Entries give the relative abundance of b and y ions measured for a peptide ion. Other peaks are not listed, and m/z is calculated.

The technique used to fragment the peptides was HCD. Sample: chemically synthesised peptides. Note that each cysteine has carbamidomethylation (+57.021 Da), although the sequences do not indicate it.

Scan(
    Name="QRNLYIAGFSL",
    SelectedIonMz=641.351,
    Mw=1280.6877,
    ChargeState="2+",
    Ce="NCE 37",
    peak_list=[(916.500,100,"b8"),(219.134,68,"y2"),(675.357,60,"b5"),(788.441,35,"b6"),(859.478,29,"b7"),(132.102,28,"y1"),(512.294,18,"b4"),(1063.568,15,"b9"),(399.210,7,"b3"),(285.167,5,"b2"),(338.182,4,"b5++"),(366.202,3,"y3"),(394.724,3,"b6++"),(430.243,3,"b7++"),(494.261,2,"y5"),(1150.600,2,"b10")]
)

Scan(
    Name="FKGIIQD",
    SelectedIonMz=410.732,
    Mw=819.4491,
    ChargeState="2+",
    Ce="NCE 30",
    peak_list=[(559.360,100,"b5"),(446.276,91,"b4"),(134.045,86,"y1"),(262.103,43,"y2"),(276.171,35,"b2"),(375.187,18,"y3"),(673.388,16,"y6"),(687.419,14,"b6"),(280.184,8,"b5++"),(333.192,8,"b3"),(344.213,4,"b6++")]
)

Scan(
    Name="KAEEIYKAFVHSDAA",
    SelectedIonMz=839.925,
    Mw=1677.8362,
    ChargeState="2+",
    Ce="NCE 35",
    peak_list=[(500.210,100,"y5"),(571.309,35,"b5"),(329.182,28,"b3"),(200.139,25,"b2"),(458.225,25,"b4"),(658.854,25,"b11++"),(734.372,25,"b6"),(759.883,24,"b13++"),(1108.542,19,"y10"),(599.278,18,"y6"),(817.384,16,"y8"),(945.479,15,"y9"),(161.092,14,"y2"),(795.402,11,"b14++"),(933.504,11,"b8"),(1179.641,11,"b10"),(702.370,9,"b12++"),(1080.572,9,"b9"),(862.467,7,"b7"),(1221.626,7,"y11"),(611.317,6,"y11++"),(363.151,5,"y4"),(740.359,4,"y13++"),(675.838,2,"y12++"),(775.878,2,"y14++")]
)